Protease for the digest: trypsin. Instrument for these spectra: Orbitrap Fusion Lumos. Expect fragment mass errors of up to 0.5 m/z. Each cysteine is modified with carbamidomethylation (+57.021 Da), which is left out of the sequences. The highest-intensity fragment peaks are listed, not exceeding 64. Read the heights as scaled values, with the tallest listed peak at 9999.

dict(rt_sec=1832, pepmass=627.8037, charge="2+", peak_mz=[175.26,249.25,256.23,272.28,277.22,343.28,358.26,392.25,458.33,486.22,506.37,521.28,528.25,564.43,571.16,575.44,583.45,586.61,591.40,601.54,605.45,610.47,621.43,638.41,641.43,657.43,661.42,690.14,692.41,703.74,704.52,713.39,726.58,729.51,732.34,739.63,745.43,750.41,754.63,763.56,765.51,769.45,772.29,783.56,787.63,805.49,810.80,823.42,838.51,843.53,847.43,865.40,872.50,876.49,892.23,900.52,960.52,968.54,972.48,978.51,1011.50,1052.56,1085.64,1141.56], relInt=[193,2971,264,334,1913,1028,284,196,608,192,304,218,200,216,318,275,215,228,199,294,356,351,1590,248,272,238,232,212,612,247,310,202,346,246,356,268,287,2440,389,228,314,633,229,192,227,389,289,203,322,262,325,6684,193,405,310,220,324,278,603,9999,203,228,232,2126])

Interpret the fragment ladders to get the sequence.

From precursor m/z 627.8037 and charge 2+, the neutral mass comes to 1253.593 Da.

Stepping through the y ions from the C-terminus, beginning from water plus a proton (19.018):
y1 175.26: +156.24 = R
y2 272.28: +97.02 = P
y3 343.28: +71.00 = A
y4 458.33: +115.05 = D
y5 621.43: +163.10 = Y
y6 750.41: +128.98 = E
y7 865.40: +114.99 = D
y8 978.51: +113.11 = L/I
y9 1141.56: +163.05 = Y
Whole peptide (MH+) minus the last y ion: 113.04 = L/I

The matching peptide is LYLDEYDAPR; 1253.593 Da is its calculated mass. The mass differences alone cannot distinguish L from I.

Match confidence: 0.99
Annotated peaks:
y1 175.26
a2 249.25
y2 272.28
b2 277.22
y3 343.28
y4 458.33
y5 621.43
y6-H2O 732.34
y6 750.41
a6 769.45
y7-H2O 847.43
y7 865.40
y8-H2O 960.52
y8 978.51
a9 1052.56
y9 1141.56